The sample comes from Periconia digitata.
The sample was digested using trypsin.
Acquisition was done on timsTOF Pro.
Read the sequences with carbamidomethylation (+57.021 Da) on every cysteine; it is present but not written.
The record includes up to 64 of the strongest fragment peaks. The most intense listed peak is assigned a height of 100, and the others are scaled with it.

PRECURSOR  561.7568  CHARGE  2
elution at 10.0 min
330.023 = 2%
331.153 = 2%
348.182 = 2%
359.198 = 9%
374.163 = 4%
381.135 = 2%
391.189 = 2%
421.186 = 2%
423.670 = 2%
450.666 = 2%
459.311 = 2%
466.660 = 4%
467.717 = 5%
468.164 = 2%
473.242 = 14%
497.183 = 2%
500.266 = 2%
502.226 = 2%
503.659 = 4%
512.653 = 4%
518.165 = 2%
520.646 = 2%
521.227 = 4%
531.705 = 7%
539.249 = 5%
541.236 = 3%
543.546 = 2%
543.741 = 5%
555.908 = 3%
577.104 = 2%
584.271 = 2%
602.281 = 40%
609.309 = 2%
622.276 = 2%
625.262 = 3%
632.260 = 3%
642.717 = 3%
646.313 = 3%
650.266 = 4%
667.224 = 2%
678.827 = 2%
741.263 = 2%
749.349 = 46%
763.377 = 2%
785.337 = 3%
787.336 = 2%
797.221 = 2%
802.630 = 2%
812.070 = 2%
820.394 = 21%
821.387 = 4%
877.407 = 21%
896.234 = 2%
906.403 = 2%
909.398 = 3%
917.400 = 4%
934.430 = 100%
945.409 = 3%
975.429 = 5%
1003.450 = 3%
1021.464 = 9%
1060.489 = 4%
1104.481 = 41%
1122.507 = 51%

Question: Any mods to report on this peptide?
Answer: No, none to report.

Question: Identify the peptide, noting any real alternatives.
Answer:
1. TSGGAFENPSR	confident

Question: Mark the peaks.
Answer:
y9+: 934.430
prec+: 1122.507
y6+: 749.349
y5+: 602.281
y7+: 820.394
y8+: 877.407
y4+: 473.242
y10+: 1021.464
y3+: 359.198
y9++: 467.717
y9-NH3+: 917.400
b7+: 650.266
b5+: 374.163
b6+: 521.227
y10-H2O+: 1003.450
b7-H2O+: 632.260
y5-H2O+: 584.271
y10-H2O++: 502.226
a7+: 622.276

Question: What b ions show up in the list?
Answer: b5, b6 and b7.